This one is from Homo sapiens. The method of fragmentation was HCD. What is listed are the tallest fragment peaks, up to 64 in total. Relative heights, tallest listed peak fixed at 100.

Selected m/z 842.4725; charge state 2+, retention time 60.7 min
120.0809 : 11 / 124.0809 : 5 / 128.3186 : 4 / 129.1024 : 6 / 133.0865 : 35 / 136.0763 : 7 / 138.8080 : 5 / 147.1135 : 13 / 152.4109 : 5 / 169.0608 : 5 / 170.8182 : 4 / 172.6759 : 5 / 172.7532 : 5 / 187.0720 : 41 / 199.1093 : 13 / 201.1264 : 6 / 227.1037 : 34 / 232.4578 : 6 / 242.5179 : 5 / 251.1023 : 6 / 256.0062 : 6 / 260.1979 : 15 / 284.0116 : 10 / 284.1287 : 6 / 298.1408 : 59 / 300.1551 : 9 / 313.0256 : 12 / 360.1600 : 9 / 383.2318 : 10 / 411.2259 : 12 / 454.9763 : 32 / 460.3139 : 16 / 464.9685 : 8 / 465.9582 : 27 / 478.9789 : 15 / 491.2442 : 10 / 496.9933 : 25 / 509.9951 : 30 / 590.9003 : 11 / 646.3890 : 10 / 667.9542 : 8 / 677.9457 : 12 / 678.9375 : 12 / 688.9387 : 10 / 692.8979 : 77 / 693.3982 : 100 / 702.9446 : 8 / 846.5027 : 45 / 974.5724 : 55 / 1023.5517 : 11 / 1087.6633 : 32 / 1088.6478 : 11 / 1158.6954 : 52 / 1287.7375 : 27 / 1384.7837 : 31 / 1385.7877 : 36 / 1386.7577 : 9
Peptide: EGLPEALQSLWSLLK
Confidence: very strong
Mods: none
Elemental formula: C78H126N18O23
Theoretical neutral mass: 1682.9243 Da
Precursor error: +3.6 ppm
Matched intensity: 59%
Taxon: Homo sapiens
Annotated peaks: y1-H2O 129.1024, y1 147.1135, b2-H2O 169.0608, b2 187.0720, y2 260.1979, internal PEA 298.1408, b3 300.1551, internal LPEA 411.2259, y4 460.3139, y5 646.3890, y12++ 692.8979, y12++ 13C 693.3982, y7 846.5027, y8 974.5724, y9 1087.6633, y10 1158.6954, y11 1287.7375, y12 1384.7837, y12 13C 1385.7877